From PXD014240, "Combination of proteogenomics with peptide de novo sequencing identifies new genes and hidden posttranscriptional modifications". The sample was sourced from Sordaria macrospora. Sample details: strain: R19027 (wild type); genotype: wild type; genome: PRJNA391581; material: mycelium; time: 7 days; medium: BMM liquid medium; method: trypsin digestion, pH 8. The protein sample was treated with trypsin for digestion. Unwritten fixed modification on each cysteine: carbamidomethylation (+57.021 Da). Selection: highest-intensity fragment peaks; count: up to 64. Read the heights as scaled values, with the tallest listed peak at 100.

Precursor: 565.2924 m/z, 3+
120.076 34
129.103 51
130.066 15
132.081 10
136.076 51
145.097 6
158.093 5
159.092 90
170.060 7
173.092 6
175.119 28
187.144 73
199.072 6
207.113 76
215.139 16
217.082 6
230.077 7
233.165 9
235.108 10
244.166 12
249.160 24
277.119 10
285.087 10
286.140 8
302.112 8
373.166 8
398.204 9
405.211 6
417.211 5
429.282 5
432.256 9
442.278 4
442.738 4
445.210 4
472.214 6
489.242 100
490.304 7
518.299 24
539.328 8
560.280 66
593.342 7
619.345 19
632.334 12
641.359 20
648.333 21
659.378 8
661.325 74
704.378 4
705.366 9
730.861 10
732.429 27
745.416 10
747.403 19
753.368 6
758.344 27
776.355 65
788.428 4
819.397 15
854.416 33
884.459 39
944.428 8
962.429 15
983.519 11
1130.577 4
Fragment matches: 145.097 -> TA-CO internal; 158.093 -> y_1-NH3; 159.092 -> imm W; 173.092 -> TA internal; 175.119 -> y_1; 187.144 -> a_2; 199.072 -> DT-H2O internal; 215.139 -> b_2; 217.082 -> DT internal; 277.119 -> FE internal; 302.112 -> WD internal; 405.211 -> KFE internal; 472.214 -> y_4-NH3; 489.242 -> y_4; 490.304 -> b_4; 518.299 -> IKFE internal; 560.280 -> y_5; 619.345 -> b_5; 661.325 -> y_6; 732.429 -> b_6; 758.344 -> y_7-H2O; 776.355 -> y_7; 944.428 -> y_8-H2O; 962.429 -> y_8
Potential peptides: {"TIKFEIWDTAGQER": "99%"}
Modifications: none; Backbone bonds with an ion: 9 of 13; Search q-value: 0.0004; Species: Sordaria macrospora; Precursor neutral mass: 1692.855 Da; Order not shown by the fragments: T1-I2, K3-F4, G11-E13